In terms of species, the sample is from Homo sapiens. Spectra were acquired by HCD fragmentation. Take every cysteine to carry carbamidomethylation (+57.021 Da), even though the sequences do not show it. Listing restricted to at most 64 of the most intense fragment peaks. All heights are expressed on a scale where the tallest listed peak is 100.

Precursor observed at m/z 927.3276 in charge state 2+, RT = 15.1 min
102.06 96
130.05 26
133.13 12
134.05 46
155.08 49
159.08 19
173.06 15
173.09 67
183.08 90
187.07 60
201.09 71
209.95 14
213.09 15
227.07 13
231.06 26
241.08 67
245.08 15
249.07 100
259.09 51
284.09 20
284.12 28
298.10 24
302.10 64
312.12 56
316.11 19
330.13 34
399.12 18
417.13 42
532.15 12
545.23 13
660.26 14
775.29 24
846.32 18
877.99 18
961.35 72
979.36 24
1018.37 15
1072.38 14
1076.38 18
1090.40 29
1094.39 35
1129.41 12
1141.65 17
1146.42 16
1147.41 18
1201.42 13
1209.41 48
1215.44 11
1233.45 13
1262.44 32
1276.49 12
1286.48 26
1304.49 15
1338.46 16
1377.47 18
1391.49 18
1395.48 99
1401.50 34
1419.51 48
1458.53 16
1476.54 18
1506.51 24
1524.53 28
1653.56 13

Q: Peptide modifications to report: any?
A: Yes, it bears deamidation on N13.

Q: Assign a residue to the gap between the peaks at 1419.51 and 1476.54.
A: The spacing of 57.03 matches glycine (G), whose residue mass is 57.02.

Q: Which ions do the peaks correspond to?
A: y1 (134.05); y2 (249.07); y9 (979.36); y10 (1094.39); y11 (1209.41); y12 (1338.46); y13 (1395.48); y14 (1524.53); y15 (1653.56); b2 (201.09); b3 (330.13); b10 (1146.42); b11 (1233.45); b12 (1304.49); b13 (1419.51); b14 (1476.54); y2-H2O (231.06); y4-H2O (417.13); y5-H2O (532.15); y9-H2O (961.35); y10-H2O (1076.38); y13-H2O (1377.47); y14-H2O (1506.51); b2-H2O (183.08); b3-H2O (312.12); b11-H2O (1215.44); b12-H2O (1286.48); b13-H2O (1401.50); b14-H2O (1458.53); a1 (102.06); a2 (173.09); int. SA (159.08); int. N[Deamidated]G (173.06); int. EG (187.07); int. ED-H2O (227.07); int. EE-H2O (241.08); int. ED (245.08); int. EE (259.09); int. GED-H2O (284.09); int. EEG-H2O (298.10); int. GED (302.10); int. EEG (316.11); b10 isotope (1147.41)

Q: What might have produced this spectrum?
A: EAEEGEDDRDSAN[Deamidated]GEDD
Confidence: secure, 99%

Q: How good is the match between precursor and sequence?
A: The error is +2.8 ppm, given a calculated m/z of 927.3250.

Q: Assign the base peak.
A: The m/z 249.07 peak is y2, meaning the last 2 residues (DD), charge 1+.